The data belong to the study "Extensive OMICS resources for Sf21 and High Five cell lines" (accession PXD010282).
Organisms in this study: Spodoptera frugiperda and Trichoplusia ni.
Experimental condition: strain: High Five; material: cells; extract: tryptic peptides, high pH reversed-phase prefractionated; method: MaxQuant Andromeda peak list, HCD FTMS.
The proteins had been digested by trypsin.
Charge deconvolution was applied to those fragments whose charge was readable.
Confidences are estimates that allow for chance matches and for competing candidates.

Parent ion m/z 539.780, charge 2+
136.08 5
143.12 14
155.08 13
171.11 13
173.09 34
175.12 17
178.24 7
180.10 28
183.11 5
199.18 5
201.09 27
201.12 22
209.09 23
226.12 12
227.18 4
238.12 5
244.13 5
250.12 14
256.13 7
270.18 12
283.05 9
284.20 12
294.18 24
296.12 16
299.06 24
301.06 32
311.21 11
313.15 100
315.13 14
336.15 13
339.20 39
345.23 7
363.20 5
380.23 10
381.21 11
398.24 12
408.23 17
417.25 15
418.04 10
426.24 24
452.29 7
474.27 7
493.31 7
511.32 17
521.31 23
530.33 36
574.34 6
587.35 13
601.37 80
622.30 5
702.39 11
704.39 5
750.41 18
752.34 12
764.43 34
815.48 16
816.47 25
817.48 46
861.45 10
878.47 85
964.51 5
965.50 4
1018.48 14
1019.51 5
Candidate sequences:
  AENYALLER (very strong)
Formula: C47H75N13O16; Share of listed intensity explained: 30%; Bonds covered: 6 of 8; Measured neutral mass: 1077.545 Da
Matched peaks: 136.08 imm. Y; 173.09 a2; 175.12 y1; 201.09 b2; 315.13 b3; 417.25 y3; 530.33 y4; 601.37 y5; 764.43 y6; 861.45 y7-NH3; 878.47 y7